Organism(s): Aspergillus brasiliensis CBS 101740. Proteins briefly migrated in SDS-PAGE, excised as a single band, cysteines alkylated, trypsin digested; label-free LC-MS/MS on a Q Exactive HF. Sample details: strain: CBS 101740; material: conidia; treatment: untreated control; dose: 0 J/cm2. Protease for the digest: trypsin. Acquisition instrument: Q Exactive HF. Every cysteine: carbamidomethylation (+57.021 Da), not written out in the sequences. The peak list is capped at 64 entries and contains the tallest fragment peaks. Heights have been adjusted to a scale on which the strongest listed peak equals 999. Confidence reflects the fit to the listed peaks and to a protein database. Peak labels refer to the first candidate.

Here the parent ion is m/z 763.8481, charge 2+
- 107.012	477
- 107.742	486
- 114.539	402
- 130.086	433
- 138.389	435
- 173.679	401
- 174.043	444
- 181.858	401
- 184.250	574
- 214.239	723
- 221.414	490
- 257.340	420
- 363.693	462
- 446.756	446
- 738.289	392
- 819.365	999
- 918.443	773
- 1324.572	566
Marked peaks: y6 819.365, y7 918.443, y11 1324.572
Suggested sequence: TTSGDFVTNEYHR (prob. 0.90)
Share of listed intensity explained: 25%
Cleavages seen: 3 of 12
Species: Aspergillus brasiliensis
Order not fixed by the main ion series: S3-F6, T8-R13